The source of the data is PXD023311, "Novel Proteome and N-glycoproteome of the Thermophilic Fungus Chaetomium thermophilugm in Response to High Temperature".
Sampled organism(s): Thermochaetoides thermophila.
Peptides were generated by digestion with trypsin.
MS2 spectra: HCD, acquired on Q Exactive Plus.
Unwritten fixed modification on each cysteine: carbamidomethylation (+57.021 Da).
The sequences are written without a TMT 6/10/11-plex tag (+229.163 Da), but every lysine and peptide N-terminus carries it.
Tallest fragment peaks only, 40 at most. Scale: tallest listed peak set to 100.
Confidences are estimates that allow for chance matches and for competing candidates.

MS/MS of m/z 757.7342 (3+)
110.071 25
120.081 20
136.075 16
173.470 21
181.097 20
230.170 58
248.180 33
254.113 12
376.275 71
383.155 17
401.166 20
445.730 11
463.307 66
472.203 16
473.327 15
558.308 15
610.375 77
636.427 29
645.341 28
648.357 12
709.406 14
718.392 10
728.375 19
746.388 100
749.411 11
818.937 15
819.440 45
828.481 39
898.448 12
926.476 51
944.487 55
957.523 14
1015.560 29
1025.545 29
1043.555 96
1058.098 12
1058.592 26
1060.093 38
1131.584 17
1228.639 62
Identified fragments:
746.388  b5
1043.555  b8
610.375  y3
376.275  y1
463.307  y2
1228.639  y9
230.170  intact tag
944.487  b7
926.476  b7-H2O
828.481  y5
1015.560  a8
1025.545  b8-H2O
645.341  b4
120.081  imm. F
401.166  internal PSSE
728.375  b5-H2O
1131.584  y8
472.203  internal PSSEA
558.308  b3
957.523  y6
718.392  a5
Peptide call: EQASTPTVPSSEAFFSK, very strong, 99%
Formula: C96[13C]8H161N21[15N]2O33
Calculated monoisotopic mass: 2270.1836 Da
Error: -1.3 ppm
Matched intensity: 70%
Protein match: Protein kinase domain-containing protein (CTHT_0011720, G0S0Y9)
Residues: 237-253
Species: Chaetomium thermophilum
Neutral mass: 2270.181 Da
Order not fixed by the main ion series: E1-A3, P6-T7, A13-F14